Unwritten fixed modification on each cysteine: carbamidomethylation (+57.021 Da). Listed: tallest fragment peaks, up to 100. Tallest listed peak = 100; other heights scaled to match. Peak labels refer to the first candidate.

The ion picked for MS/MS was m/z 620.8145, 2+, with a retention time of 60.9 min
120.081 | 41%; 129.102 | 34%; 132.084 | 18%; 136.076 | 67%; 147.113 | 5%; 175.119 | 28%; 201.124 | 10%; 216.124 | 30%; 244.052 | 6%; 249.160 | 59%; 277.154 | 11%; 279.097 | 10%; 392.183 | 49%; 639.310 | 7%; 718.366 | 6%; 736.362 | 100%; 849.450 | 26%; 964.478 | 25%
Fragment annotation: 120.081 = imm(F), 136.076 = imm(Y), 175.119 = y1, 249.160 = a2, 277.154 = b2, 279.097 = internal YD, 392.183 = b3, 639.310 = y5, 736.362 = y6, 849.450 = y7, 964.478 = y8
Match: LYDLPSFTER (confidence 0.99)
Modifications: none; Monoisotopic mass: 1239.6136 Da; Matched intensity: 80%; Cleavages seen: 5 of 9; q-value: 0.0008; Residues the ladder does not order: L1-Y2, S6-E9

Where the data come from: The sample was taken from Arabidopsis thaliana. Immunoprecipitation-mass spectrometry to identify proteins interacting with COMPANION OF CELLULOSE SYNTHASE 1 (CC1), a cellulose synthase complex component that maintains cellulose synthesis under salt stress. GFP-CC1 expressed in the cc1cc2 double mutant was pulled down with anti-GFP beads, with the plasma membrane marker GFP-Lti6b as negative control. Conditions of this sample: material: seedlings; time: 10 days growth; medium: liquid half-strength Murashige and Skoog with 1% sucrose; extract: microsomal fraction, anti-GFP immunoprecipitation. Digestion was done with trypsin. MS2 spectra: HCD, acquired on Q Exactive HF.